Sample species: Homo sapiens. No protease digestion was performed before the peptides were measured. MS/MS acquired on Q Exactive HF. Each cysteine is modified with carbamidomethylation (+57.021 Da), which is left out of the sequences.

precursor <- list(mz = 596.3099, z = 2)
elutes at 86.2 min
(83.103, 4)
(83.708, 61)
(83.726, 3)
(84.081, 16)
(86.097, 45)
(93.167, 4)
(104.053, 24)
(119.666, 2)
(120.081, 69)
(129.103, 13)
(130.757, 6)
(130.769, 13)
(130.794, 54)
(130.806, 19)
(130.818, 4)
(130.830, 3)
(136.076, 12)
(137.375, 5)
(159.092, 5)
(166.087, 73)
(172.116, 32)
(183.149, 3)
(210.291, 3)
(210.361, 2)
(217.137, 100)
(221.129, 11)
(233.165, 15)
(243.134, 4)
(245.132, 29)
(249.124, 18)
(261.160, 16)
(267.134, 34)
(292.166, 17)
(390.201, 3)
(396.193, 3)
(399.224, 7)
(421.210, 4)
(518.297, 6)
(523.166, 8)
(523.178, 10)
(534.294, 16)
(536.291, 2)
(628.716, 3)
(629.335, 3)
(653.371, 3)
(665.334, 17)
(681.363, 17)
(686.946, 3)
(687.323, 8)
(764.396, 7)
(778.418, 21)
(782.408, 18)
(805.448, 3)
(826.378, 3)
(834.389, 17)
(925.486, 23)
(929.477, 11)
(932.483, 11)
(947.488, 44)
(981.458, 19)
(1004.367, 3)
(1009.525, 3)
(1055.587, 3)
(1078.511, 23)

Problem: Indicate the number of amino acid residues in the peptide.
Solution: Residue count: 10.

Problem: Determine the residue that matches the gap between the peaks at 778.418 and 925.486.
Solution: The gap equals 147.068 and corresponds to phenylalanine (F), which has a residue mass of 147.068.

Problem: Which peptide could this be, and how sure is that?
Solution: LMYSIGIFFT
ID confidence: secure

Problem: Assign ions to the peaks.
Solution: 86.10 is imm. L/I; 104.05 is imm. M; 120.08 is imm. F; 136.08 is imm. Y; 217.14 is a2; 233.17 is IF-CO internal; 245.13 is b2; 249.12 is y2-H2O; 261.16 is IF internal; 267.13 is y2; 396.19 is y3-H2O; 421.21 is YSIG internal; 665.33 is b6; 778.42 is b7; 925.49 is b8; 929.48 is y8-H2O; 947.49 is y8

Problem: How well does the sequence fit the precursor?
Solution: We calculate m/z 596.3096, so the error is +0.6 ppm.

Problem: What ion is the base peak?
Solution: That peak, m/z 217.137, is a2: the first 2 residues (LM), charge 1+, minus CO.

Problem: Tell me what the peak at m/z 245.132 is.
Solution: You are looking at b2 at m/z 245.132, which corresponds to the first 2 residues (LM), charge 1+.

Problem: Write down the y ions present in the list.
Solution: y2 and y8.